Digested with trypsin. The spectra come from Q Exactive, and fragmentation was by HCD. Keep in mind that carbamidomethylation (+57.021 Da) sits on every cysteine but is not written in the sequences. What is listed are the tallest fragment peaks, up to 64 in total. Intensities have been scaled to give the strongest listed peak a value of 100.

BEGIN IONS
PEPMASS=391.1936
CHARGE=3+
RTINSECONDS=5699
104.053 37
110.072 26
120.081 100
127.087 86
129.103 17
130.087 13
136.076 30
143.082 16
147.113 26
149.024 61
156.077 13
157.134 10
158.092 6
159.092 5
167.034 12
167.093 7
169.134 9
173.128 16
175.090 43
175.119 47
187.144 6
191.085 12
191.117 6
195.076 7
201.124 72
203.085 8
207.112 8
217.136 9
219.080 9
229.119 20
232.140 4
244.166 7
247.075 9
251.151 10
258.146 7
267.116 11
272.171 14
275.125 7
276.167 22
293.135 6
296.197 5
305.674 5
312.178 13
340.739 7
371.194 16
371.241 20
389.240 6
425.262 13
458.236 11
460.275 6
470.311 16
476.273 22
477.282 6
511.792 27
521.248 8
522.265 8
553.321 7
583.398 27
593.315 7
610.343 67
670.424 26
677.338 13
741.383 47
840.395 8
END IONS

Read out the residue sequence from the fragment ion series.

The 3+ precursor at m/z 391.1936 corresponds to a neutral mass of 1170.559 Da.

y ions in order from the C-terminus, measured from water plus a proton (19.018):
y1 175.119: +156.101 = R
y2 312.178: +137.059 = H
y3 425.262: +113.084 = L/I
y4 553.321: +128.059 = Q
y5 610.343: +57.022 = G
y6 741.383: +131.040 = M
From the last y ion to the whole peptide (MH+): 430.18 = a stretch that the mass alone does not identify

Combined: [430.18 Da]MGQLHR. These steps give only the mass of each gap. Each L may be isoleucine.

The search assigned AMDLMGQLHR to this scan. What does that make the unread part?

Gap 430.18 -> AMDL (430.189)
Whole peptide: calculated 1170.564 Da, measured 1170.559.

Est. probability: 99%
Fragment annotation:
m/z 104.053: immonium M
m/z 110.072: immonium H
m/z 158.092: y1-NH3
m/z 175.090: a2
m/z 175.119: y1
m/z 203.085: b2
m/z 305.674: y5^2+
m/z 312.178: y2
m/z 371.194: y6^2+
m/z 425.262: y3
m/z 553.321: y4
m/z 593.315: y5-NH3
m/z 610.343: y5
m/z 741.383: y6